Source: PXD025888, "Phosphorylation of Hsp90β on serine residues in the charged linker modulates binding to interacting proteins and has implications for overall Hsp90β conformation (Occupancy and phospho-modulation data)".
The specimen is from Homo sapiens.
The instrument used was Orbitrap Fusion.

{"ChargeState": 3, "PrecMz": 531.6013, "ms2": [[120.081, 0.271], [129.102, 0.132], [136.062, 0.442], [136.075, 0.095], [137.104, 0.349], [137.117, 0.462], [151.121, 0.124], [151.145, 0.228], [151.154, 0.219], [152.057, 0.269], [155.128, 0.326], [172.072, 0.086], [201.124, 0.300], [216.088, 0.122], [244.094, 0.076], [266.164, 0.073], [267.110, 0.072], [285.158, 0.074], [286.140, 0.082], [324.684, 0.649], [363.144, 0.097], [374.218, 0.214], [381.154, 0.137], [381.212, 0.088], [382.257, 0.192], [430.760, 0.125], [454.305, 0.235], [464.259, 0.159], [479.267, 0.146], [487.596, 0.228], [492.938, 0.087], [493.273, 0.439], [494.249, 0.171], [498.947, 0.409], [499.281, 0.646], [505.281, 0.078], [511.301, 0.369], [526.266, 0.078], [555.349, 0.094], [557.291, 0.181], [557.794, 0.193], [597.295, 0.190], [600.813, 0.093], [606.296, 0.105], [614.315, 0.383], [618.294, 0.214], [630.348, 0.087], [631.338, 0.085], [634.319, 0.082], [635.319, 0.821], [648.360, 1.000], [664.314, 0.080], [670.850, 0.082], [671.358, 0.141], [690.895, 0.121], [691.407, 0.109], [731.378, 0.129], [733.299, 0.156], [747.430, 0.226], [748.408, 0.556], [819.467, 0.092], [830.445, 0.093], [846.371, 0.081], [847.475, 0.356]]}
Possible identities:
  NGS[+79.9663]R[+10.0083]LDIVHENLK[+8.0142] - very strong
Chemical formula: C51[13C]12H108N15[15N]6O24P; Error: -1.1 ppm; Intensity explained: 61%; Bond coverage: 7 of 12; Organism: Homo sapiens; Order not fixed by the main ion series: N1-G2, S3-D6, N11-L12
Peak annotations:
137.12	y1-H2O
155.13	y1
172.07	b2
244.09	int. EN
267.11	int. HE
324.68	y5 2+
363.14	int. HEN-H2O
374.22	y6 2+
381.15	int. HEN
382.26	y3
430.76	y7 2+
479.27	y8-H2O 2+
498.95	precursor-H3PO4 3+
499.28	precursor-H3PO4 3+ 13C
511.30	y4
557.29	b10-H3PO4 2+
557.79	b10-H3PO4 2+ 13C
614.32	b11-H3PO4 2+
630.35	y5-H2O
631.34	y5-NH3
635.32	b6-H3PO4
648.36	y5
670.85	b12-H3PO4 2+
690.90	y12-H3PO4 2+
691.41	y12-H3PO4 2+ 13C
731.38	y12-NH3 2+
733.30	b6
747.43	y6
748.41	b7-H3PO4
846.37	b7
847.48	b8-H3PO4